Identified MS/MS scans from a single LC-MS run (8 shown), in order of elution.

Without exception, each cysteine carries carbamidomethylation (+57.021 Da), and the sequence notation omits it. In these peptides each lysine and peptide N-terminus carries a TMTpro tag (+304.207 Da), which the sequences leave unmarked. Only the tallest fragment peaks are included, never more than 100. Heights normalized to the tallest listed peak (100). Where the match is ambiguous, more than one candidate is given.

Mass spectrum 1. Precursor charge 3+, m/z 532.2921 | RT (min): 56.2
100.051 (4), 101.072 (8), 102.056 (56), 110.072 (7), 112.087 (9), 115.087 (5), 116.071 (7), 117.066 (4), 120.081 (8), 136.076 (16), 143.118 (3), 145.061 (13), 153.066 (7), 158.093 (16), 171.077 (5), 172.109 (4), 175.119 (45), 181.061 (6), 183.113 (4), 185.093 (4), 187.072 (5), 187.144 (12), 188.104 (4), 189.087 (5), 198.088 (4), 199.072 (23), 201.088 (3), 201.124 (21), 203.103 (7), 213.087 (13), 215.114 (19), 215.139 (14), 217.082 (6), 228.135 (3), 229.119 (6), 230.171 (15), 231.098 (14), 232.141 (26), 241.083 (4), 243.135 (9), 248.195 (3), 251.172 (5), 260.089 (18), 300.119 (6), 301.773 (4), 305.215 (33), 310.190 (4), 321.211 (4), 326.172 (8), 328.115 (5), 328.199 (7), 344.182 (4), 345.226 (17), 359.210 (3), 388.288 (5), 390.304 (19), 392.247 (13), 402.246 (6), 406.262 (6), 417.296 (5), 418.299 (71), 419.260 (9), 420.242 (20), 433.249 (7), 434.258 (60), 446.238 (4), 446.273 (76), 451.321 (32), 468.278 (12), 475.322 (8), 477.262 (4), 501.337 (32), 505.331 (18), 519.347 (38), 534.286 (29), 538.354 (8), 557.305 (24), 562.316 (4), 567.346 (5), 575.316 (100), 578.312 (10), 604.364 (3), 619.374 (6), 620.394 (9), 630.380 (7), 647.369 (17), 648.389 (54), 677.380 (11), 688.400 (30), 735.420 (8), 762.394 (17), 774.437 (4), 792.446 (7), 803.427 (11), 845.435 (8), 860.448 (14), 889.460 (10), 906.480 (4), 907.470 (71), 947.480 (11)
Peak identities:
m/z 175.119: y1 +R
m/z 232.141: y2 +G
m/z 345.226: y3 +I
m/z 446.273: y4 +T
m/z 575.316: y5 +E
m/z 688.400: y6 +I
m/z 803.427: y7 +D
m/z 860.448: y8 +G
m/z 947.480: y9 +S
m/z 418.299: b1 +L
m/z 519.347: b2 +T
m/z 648.389: b3 +E
m/z 735.420: b4 +S
m/z 792.446: b5 +G
m/z 907.470: b6 +D
m/z 158.093: y1-NH3
m/z 215.114: y2-NH3
m/z 328.199: y3-NH3
m/z 557.305: y5-H2O
m/z 501.337: b2-H2O
m/z 630.380: b3-H2O
m/z 774.437: b5-H2O
m/z 889.460: b6-H2O
m/z 390.304: a1
m/z 620.394: a3
m/z 117.066: internal-SG-CO
m/z 145.061: internal-SG
m/z 187.144: internal-TI-CO
m/z 189.087: internal-ES-CO
m/z 199.072: internal-ES-H2O
m/z 201.124: internal-DI-CO
m/z 203.103: internal-TE-CO
m/z 213.087: internal-TE-H2O
m/z 215.139: internal-TI
m/z 217.082: internal-ES
m/z 229.119: internal-DI
m/z 231.098: internal-TE
m/z 243.135: internal-IE
m/z 260.089: internal-SGD
m/z 326.172: internal-IET-H2O
m/z 344.182: internal-IET
m/z 102.056: imm E
m/z 112.087: imm R-NH3
m/z 305.215: intact tag
Matches:
1) LTESGDIETIGR	99%
Calculated monoisotopic mass: 1593.8535 Da
Matched intensity: 67%
Bond coverage: 11 of 11
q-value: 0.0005
Order taken from the database: none

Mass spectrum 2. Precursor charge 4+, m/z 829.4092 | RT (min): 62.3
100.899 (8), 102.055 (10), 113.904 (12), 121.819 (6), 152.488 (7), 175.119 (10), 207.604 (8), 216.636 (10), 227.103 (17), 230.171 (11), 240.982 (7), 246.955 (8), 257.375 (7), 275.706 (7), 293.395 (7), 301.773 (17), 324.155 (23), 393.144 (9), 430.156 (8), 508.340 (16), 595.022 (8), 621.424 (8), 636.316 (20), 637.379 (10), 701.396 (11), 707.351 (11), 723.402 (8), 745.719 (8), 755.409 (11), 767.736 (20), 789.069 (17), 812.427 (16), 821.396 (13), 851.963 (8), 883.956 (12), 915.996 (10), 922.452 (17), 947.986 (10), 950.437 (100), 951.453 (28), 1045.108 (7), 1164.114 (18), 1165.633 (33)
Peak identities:
m/z 508.340: y2 +GK
m/z 621.424: y3 +L
m/z 755.409: y11^2
m/z 883.956: y14^2 +AAD
m/z 947.986: y16^2 +GA
m/z 789.069: y20^3
m/z 636.316: b3 +TDD
m/z 707.351: b4 +A
m/z 821.396: b6 +GG
m/z 950.437: b7 +E
m/z 723.402: y11-CH4SO^2
m/z 324.155: internal-EPP
m/z 102.055: imm E
Matches:
1) TDDAGGEPPEFGAAADGDADRNM(ox)ILGK	90%
Calculated monoisotopic mass: 3313.6018 Da
Matched intensity: 42%
Bond coverage: 9 of 26
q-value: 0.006
Order taken from the database: T1-D3, P8-F11, G12-A13, A14-D16, G17-I24, G26-K27

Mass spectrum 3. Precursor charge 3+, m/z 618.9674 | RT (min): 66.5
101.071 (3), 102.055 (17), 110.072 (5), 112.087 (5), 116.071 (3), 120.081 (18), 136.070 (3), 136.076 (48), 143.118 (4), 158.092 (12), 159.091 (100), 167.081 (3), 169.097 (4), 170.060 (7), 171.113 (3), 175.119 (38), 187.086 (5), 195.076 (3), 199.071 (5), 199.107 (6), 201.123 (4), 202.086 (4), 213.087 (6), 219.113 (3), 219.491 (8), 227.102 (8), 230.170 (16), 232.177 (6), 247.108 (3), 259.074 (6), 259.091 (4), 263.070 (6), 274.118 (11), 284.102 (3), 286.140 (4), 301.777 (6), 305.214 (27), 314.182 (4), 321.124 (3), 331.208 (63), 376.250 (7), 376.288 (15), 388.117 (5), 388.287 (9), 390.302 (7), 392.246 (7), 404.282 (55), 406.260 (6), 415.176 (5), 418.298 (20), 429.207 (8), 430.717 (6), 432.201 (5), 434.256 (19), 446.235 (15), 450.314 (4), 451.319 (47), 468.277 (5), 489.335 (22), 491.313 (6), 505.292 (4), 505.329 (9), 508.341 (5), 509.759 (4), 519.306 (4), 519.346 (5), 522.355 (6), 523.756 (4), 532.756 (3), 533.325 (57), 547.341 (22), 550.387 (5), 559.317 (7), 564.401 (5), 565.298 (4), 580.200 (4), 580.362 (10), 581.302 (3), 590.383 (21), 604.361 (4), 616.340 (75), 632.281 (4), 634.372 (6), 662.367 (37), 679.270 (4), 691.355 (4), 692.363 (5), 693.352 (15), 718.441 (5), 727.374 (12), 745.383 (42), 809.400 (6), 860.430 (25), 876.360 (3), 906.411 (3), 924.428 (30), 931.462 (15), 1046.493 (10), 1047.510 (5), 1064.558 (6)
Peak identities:
m/z 175.119: y1 +R
m/z 331.208: y3 +GV
m/z 446.235: y4 +D
m/z 559.317: y5 +I
m/z 616.340: y6 +G
m/z 745.383: y7 +E
m/z 931.462: y8 +W
m/z 1046.493: y9 +D
m/z 404.282: b1 +V
m/z 533.325: b2 +E
m/z 662.367: b3 +E
m/z 809.400: b4 +M(ox)
m/z 924.428: b5 +D
m/z 158.092: y1-NH3
m/z 314.182: y3-NH3
m/z 429.207: y4-NH3
m/z 727.374: y7-H2O
m/z 860.430: b5-CH4SO
m/z 906.411: b5-H2O
m/z 376.288: a1
m/z 505.329: a2
m/z 634.372: a3
m/z 143.118: internal-GI-CO
m/z 171.113: internal-GI
m/z 259.091: internal-EE
m/z 263.070: internal-M(ox)D
m/z 286.140: internal-GID
m/z 102.055: imm E
m/z 112.087: imm R-NH3
m/z 159.091: imm W
m/z 305.214: intact tag
Matches:
1) VEEM(ox)DWEGIDGVR	99%
Calculated monoisotopic mass: 1853.8790 Da
Matched intensity: 57%
Bond coverage: 11 of 12
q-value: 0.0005
Order taken from the database: G11-V12

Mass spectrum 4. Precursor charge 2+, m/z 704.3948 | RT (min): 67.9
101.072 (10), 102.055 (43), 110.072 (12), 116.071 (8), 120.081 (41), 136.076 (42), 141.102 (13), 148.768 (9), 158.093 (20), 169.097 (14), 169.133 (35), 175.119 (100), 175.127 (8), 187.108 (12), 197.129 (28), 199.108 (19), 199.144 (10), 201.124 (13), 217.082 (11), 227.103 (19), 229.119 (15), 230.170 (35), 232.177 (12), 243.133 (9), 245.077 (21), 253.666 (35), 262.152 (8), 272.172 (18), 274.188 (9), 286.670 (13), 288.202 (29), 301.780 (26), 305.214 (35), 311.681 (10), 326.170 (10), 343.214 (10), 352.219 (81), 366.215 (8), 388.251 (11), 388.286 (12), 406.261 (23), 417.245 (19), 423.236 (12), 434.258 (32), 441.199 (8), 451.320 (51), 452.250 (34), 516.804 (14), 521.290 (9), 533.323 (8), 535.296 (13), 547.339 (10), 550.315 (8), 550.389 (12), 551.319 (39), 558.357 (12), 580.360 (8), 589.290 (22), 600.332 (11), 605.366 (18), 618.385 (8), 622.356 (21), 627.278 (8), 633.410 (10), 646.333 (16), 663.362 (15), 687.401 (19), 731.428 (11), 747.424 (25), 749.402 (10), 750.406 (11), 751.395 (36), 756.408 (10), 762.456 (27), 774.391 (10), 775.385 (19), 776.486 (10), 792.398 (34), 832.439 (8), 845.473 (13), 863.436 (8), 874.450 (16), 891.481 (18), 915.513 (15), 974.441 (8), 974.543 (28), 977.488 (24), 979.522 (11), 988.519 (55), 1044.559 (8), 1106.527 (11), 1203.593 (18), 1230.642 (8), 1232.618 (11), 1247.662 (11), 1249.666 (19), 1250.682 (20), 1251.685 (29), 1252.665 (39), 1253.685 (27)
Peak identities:
m/z 175.119: y1 +R
m/z 633.410: y5
m/z 762.456: y6 +E
m/z 974.543: y8 +PD
m/z 434.258: b1 +E
m/z 646.333: b3 +PD
m/z 775.385: b4 +E
m/z 874.450: b5 +V
m/z 158.093: y1-NH3
m/z 406.261: a1
m/z 102.055: imm E
m/z 120.081: imm F
m/z 305.214: intact tag
Matches:
1) EPDEVVIFR	95%
Calculated monoisotopic mass: 1406.7730 Da
Matched intensity: 21%
Bond coverage: 5 of 8
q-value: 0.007
Order taken from the database: P2-D3, V6-F8

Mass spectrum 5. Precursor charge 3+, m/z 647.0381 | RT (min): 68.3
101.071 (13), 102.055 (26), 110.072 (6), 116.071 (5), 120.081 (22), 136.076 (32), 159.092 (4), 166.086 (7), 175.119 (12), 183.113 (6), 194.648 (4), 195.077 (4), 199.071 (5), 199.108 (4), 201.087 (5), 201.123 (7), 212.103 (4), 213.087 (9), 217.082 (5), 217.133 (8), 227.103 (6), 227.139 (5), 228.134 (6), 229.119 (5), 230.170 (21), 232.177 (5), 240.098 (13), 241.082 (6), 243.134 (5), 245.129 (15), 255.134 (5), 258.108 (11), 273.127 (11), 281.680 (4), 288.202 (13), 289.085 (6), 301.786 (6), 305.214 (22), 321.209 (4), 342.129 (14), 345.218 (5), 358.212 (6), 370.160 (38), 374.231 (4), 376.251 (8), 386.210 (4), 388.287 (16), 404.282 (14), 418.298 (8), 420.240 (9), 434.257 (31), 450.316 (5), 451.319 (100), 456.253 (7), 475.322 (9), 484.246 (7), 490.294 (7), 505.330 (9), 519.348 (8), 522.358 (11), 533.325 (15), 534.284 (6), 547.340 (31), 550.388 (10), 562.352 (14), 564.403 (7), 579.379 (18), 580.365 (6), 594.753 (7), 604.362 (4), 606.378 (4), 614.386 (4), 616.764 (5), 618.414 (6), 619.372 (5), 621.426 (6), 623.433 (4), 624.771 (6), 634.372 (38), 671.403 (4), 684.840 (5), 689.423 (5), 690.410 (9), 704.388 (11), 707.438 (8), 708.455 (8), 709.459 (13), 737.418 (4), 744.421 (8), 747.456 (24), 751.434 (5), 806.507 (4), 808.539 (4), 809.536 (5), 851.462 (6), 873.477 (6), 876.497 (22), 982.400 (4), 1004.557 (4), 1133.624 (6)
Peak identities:
m/z 451.319: y1 +K
m/z 579.379: y2 +Q
m/z 707.438: y3 +Q
m/z 806.507: y4 +V
m/z 404.282: b1 +V
m/z 505.330: b2 +T
m/z 634.372: b3 +E
m/z 747.456: b4 +L
m/z 876.497: b5 +E
m/z 1004.557: b6 +Q
m/z 562.352: y2-NH3
m/z 281.680: y2-NH3^2
m/z 689.423: y3-H2O
m/z 690.410: y3-NH3
m/z 606.378: a3
m/z 101.071: imm Q
m/z 102.055: imm E
m/z 305.214: intact tag
Matches:
1) VTELEQEVQQK	99%
Calculated monoisotopic mass: 1938.0919 Da
Matched intensity: 32%
Bond coverage: 10 of 10
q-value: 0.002
Order taken from the database: none

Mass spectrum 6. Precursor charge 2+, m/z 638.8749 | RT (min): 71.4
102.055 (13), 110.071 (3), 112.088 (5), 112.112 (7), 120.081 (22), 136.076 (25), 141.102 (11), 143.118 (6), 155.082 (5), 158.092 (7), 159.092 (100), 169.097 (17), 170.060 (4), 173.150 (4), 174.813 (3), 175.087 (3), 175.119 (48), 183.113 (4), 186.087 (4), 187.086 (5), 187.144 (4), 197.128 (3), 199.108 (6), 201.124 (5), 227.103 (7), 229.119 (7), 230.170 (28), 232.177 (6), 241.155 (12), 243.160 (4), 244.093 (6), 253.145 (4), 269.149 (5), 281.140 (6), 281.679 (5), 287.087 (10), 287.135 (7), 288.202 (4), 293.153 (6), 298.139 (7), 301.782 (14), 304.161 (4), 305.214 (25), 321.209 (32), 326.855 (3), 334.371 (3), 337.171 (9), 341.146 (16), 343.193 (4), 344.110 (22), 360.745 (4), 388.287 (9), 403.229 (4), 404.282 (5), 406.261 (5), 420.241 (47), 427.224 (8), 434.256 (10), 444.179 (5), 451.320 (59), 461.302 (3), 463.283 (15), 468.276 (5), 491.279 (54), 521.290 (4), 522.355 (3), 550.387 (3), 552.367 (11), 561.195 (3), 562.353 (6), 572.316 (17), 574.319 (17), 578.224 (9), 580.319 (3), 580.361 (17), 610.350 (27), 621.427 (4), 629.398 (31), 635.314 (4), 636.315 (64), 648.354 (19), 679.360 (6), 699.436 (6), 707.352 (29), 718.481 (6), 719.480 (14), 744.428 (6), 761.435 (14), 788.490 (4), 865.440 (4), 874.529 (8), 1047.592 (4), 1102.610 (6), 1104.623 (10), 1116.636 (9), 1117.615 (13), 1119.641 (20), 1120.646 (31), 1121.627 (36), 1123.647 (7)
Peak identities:
m/z 175.119: y1 +R
m/z 304.161: y2 +E
m/z 403.229: y3 +V
m/z 629.398: y5 +LL
m/z 744.428: y6 +D
m/z 404.282: b1 +V
m/z 648.354: b3 +ED
m/z 761.435: b4 +L
m/z 874.529: b5 +L
m/z 158.092: y1-NH3
m/z 287.135: y2-NH3
m/z 102.055: imm E
m/z 112.088: imm R-NH3
m/z 305.214: intact tag
Matches:
1) VEDLLVER	90%
Calculated monoisotopic mass: 1275.7359 Da
Matched intensity: 15%
Bond coverage: 7 of 7
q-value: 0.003
Order taken from the database: none

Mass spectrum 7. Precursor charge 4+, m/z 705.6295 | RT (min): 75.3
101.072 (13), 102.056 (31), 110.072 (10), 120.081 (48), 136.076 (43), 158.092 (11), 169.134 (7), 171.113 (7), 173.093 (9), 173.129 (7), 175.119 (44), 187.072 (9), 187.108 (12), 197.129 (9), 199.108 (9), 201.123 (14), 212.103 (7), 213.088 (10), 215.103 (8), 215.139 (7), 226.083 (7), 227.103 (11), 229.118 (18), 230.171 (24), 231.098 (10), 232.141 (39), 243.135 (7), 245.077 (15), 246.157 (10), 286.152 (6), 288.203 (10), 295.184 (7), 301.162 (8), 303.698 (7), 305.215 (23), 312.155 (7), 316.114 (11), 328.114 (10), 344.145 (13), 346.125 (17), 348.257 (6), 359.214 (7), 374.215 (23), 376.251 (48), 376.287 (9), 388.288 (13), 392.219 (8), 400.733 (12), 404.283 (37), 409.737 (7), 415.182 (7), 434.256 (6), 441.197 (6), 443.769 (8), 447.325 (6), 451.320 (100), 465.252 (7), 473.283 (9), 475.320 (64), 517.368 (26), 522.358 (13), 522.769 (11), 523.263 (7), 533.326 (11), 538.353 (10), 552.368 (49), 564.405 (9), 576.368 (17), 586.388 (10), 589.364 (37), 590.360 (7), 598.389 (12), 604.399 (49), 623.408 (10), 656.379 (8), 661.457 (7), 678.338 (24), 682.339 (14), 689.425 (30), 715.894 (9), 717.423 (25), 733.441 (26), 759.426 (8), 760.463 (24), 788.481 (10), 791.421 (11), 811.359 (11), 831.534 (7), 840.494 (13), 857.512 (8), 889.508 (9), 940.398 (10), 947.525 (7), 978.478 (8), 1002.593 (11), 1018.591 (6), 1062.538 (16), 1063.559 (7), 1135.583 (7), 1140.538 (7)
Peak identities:
m/z 451.320: y1 +K
m/z 552.368: y2 +T
m/z 689.425: y3 +H
m/z 760.463: y4 +A
m/z 889.508: y5 +E
m/z 1002.593: y6 +L
m/z 715.894: y10^2
m/z 376.251: b1 +A
m/z 475.320: b2 +V
m/z 589.364: b3 +N
m/z 717.423: b4 +Q
m/z 1062.538: b7 +TED
m/z 348.257: a1
m/z 447.325: a2
m/z 316.114: internal-ADE
m/z 328.114: internal-TED-H2O
m/z 344.145: internal-EDV
m/z 346.125: internal-TED
m/z 415.182: internal-EVAD
m/z 101.072: imm Q
m/z 102.056: imm E
m/z 110.072: imm H
m/z 305.215: intact tag
Matches:
1) AVNQTEDVEVADEILEAHTK	99%
Calculated monoisotopic mass: 2818.4846 Da
Matched intensity: 37%
Bond coverage: 12 of 19
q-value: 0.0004
Order taken from the database: T5-D7, V8-V10, A11-I14

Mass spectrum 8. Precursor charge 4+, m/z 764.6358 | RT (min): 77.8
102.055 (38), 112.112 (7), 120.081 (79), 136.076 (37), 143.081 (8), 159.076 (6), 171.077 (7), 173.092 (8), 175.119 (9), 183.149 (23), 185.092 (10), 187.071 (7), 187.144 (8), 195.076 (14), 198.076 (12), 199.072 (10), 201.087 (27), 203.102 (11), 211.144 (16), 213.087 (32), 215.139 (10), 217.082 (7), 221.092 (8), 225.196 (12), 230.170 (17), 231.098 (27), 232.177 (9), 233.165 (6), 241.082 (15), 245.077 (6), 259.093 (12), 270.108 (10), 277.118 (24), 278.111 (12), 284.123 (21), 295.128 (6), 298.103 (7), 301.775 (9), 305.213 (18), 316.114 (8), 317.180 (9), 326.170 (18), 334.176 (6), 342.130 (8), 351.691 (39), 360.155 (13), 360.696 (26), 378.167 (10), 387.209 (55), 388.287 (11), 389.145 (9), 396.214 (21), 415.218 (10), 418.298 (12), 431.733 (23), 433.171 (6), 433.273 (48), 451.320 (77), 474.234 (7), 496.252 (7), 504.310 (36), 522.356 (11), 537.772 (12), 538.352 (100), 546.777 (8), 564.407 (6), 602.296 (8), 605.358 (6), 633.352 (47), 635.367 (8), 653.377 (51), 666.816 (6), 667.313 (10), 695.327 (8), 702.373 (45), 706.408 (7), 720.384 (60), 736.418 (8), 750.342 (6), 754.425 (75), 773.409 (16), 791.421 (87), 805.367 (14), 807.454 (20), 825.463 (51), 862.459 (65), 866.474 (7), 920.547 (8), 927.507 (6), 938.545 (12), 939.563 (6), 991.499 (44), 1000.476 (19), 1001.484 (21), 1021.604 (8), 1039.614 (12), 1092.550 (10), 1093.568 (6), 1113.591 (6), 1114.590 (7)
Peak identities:
m/z 451.320: y1 +K
m/z 538.352: y2 +S
m/z 653.377: y3 +D
m/z 754.425: y4 +T
m/z 825.463: y5 +A
m/z 938.545: y6 +L
m/z 433.273: b1 +Q
m/z 504.310: b2 +A
m/z 633.352: b3 +E
m/z 720.384: b4 +S
m/z 791.421: b5 +A
m/z 862.459: b6 +A
m/z 991.499: b7 +E
m/z 1092.550: b8 +T
m/z 635.367: y3-H2O
m/z 736.418: y4-H2O
m/z 807.454: y5-H2O
m/z 702.373: b4-H2O
m/z 773.409: b5-H2O
m/z 605.358: a3
m/z 143.081: internal-AA
m/z 159.076: internal-SA
m/z 173.092: internal-AT
m/z 187.071: internal-EG
m/z 187.144: internal-TL-CO
m/z 199.072: internal-ES-H2O
m/z 201.087: internal-AE
m/z 203.102: internal-ET-CO
m/z 213.087: internal-ET-H2O
m/z 215.139: internal-TL
m/z 217.082: internal-ES
m/z 221.092: internal-GY
m/z 231.098: internal-ET
m/z 241.082: internal-EE-H2O
m/z 259.093: internal-EE
m/z 277.118: internal-FE
m/z 278.111: internal-GYG
m/z 298.103: internal-EEG-H2O
m/z 316.114: internal-EEG
m/z 334.176: internal-YGL
m/z 360.155: internal-FET-H2O
m/z 378.167: internal-FET
m/z 415.218: internal-ETLA
m/z 102.055: imm E
m/z 120.081: imm F
m/z 136.076: imm Y
m/z 305.213: intact tag
Matches:
1) QAESAAETEEGYGLFETLATDSK	99%
Calculated monoisotopic mass: 3054.5167 Da
Matched intensity: 67%
Bond coverage: 14 of 22
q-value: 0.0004
Order taken from the database: E9-T17

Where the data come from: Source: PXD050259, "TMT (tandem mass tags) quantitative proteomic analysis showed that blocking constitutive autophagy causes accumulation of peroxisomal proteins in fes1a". The sample is from Arabidopsis thaliana. Recorded for this sample: material: seedlings; medium: MS solid medium. Proteins were digested with trypsin. The fragmentation method was HCD, and the measurements were made on Q Exactive HF.